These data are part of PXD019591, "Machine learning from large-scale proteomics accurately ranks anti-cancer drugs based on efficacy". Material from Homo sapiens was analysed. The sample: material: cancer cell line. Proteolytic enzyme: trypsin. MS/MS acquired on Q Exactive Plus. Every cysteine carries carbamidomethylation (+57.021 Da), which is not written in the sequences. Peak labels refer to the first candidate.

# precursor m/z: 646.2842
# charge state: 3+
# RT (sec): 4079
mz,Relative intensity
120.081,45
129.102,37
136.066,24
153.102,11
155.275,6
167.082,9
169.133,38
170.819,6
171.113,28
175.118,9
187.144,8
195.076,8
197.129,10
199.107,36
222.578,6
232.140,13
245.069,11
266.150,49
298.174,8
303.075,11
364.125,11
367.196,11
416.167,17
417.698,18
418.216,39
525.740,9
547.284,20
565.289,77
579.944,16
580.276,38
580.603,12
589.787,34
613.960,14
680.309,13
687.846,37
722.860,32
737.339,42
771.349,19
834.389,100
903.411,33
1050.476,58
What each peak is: 834.39 (y7+); 565.29 (y4+); 1050.48 (y9-H3PO4+); 120.08 (immonium F); 737.34 (y6+); 418.22 (y3+); 580.28 (b11-H3PO4++); 169.13 (PV-CO internal); 687.85 (y12-H3PO4++); 199.11 (b2+); 589.79 (y10-H3PO4++); 903.41 (y8-H3PO4+); 171.11 (a2+); 771.35 (y13-H3PO4++); 417.70 (y7++); 680.31 (y5+); 232.14 (y2+); 367.20 (b4-H3PO4+); 364.13 (PVS[+79.9663] internal); 197.13 (PV internal); 175.12 (y1+); 525.74 (y9-H3PO4++); 298.17 (b3+)
Sequence: TPVS[+79.9663]PVKFS[+79.9663]PGDFWGR, almost certain, 99%
Elemental formula: C84H123N21O28P2
Precursor mass error: -0.7 ppm
Backbone bonds with an ion: 9 of 15
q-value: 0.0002
Observed mass: 1935.831 Da
Order taken from the database: T1-P2, S4-S9